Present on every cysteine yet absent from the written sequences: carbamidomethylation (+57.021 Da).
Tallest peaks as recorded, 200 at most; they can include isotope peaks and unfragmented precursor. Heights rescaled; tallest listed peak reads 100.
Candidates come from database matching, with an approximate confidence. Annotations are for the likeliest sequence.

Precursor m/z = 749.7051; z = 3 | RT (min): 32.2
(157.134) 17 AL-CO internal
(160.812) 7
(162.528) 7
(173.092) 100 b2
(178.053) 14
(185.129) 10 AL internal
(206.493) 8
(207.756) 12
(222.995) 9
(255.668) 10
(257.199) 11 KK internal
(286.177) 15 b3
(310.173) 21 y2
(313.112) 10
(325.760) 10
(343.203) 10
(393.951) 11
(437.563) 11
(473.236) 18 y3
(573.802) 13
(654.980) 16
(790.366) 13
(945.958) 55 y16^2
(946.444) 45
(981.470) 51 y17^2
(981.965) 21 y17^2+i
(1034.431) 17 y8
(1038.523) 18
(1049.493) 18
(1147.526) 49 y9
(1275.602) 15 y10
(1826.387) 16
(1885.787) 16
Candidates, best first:
- TALAGSDIDKKITDETDYYK (confidence 90%)
Modified residues: none
Theoretical neutral mass: 2246.0954 Da
Matched intensity: 59%
Cleavages seen: 8 of 19
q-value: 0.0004
Measured neutral mass: 2246.093 Da
Residues whose order the peaks leave open: T1-A2, G5-K10, T13-D17, Y19-K20

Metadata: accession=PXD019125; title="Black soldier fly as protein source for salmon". Species: Salmo salar. Experimental condition: material: skin mucus; time: 7 weeks of feeding. Digestion enzyme: trypsin. MS instrument: Q Exactive | fragmentation: HCD.